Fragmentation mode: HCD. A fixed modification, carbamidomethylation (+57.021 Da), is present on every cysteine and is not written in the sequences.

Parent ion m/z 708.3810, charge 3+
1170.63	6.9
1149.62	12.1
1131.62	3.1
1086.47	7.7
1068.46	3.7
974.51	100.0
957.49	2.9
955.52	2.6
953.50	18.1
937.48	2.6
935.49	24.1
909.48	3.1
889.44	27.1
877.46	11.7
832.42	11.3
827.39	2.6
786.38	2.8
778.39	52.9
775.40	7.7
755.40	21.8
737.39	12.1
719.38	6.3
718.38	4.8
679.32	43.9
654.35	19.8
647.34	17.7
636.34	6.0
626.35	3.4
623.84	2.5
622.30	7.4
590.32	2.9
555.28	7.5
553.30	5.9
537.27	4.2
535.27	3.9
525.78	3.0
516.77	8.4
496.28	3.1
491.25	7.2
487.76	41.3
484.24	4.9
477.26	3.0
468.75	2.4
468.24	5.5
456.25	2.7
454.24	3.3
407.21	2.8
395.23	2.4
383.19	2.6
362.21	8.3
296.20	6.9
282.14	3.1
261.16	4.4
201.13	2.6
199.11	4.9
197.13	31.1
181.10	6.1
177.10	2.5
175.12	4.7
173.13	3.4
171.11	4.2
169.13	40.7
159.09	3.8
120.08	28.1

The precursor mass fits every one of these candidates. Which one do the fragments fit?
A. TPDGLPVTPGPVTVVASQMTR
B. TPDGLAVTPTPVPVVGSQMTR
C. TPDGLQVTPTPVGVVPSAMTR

Final answer: B, TPDGLAVTPTPVPVVGSQMTR. Matches among the b and y ions: 8 for A, 17 for B and 5 for C.

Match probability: 0.98
Interpreted peaks:
- 169.13: PV-CO internal
- 171.11: a2
- 173.13: VT-CO internal
- 175.12: y1
- 181.10: b2-H2O
- 197.13: PV internal
- 199.11: b2
- 201.13: VT internal
- 296.20: VPV internal
- 383.19: PDGL internal
- 395.23: PTPV internal
- 407.21: y3
- 456.25: a5
- 484.24: b5
- 487.76: y9 2+
- 537.27: b6-H2O
- 553.30: PDGLAV internal
- 555.28: b6
- 622.30: y5
- 626.35: a7
- 636.34: y12 2+
- 654.35: b7
- 679.32: y6
- 737.39: b8-H2O
- 755.40: b8
- 778.39: y7
- 877.46: y8
- 935.49: b10-H2O
- 953.50: b10
- 957.49: y9-NH3
- 974.51: y9
- 1131.62: b12-H2O
- 1149.62: b12
- 1170.63: y11